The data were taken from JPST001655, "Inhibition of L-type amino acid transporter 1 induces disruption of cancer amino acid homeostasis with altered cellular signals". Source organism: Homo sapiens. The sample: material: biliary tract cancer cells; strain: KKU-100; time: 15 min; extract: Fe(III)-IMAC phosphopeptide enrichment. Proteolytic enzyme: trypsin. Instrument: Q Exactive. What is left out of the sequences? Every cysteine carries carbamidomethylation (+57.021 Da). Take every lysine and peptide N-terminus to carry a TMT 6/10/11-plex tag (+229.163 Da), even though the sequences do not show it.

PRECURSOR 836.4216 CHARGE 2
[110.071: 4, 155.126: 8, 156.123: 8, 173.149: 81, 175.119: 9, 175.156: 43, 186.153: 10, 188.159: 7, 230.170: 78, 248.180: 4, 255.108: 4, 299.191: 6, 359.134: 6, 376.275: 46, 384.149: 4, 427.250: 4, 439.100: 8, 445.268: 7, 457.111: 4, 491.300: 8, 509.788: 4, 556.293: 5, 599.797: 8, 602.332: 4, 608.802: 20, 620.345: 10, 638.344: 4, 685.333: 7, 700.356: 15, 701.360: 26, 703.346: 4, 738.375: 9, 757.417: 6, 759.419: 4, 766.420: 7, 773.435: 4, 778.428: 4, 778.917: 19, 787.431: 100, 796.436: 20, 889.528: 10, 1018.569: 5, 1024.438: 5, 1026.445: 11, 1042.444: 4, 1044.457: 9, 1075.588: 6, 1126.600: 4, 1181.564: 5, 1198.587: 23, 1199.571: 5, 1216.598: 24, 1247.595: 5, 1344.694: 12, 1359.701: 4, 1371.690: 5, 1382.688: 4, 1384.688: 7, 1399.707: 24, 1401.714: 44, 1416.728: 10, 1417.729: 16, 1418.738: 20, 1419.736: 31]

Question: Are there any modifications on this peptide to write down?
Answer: Yes, report phosphorylation on S1.

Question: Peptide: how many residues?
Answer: A total of 9 residues.

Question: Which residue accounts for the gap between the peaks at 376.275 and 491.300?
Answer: Subtraction gives 115.025, which matches the residue mass of aspartate (D) (115.027).

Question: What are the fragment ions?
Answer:
| m/z | ion |
|---|---|
| 376.28 | y1 +K |
| 491.30 | y2 +D |
| 620.35 | y3 +E |
| 889.53 | y5 +LR |
| 445.27 | y5++ |
| 1018.57 | y6 +E |
| 509.79 | y6++ |
| 638.34 | y8++ +QE |
| 602.33 | y3-H2O |
| 759.42 | y4-NH3 |
| 427.25 | b2-H3PO4 |
| 556.29 | b3-H3PO4 |
| 685.33 | b4-H3PO4 |
| 1198.59 | b8-H3PO4 |
| 599.80 | b8-H3PO4++ |
| 787.43 | p-H3PO4++ |
| 230.17 | intact tag |

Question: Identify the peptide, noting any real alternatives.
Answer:
1. S(ph)QEELREDK 99%

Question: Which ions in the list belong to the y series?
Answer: y1, y2, y3, y5, y6 and y8.

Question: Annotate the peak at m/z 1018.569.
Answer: At m/z 1018.569: y6, corresponding to the last 6 residues (ELREDK), charge 1+.